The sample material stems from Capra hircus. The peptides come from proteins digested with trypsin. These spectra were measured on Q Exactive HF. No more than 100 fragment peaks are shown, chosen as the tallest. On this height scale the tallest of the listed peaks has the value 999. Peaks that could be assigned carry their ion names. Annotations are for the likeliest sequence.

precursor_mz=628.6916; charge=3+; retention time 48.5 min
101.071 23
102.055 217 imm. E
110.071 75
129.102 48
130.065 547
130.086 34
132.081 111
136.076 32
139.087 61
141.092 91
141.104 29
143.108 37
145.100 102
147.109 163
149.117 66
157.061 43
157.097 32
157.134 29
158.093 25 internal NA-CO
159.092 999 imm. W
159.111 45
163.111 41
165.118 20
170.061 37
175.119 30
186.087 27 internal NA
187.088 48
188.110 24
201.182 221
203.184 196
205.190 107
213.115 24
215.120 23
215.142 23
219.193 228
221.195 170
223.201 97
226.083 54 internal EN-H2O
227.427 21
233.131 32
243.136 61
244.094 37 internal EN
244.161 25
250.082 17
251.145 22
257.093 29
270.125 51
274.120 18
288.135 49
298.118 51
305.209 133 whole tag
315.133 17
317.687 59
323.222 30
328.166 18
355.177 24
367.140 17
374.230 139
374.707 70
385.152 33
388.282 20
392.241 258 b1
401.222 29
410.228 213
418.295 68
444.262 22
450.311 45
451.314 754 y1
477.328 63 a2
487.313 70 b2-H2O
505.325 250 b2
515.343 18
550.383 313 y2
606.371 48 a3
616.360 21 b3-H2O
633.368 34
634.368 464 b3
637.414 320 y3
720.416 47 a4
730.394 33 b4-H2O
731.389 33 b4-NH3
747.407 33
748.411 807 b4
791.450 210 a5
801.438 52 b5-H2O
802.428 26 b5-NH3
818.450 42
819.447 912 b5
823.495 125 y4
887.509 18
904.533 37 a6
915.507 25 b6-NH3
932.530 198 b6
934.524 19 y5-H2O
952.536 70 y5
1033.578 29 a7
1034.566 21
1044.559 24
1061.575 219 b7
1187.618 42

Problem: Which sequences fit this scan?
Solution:
- [iTRAQ8plex]-SLENAIEWSVK[iTRAQ8plex]: confident, 99%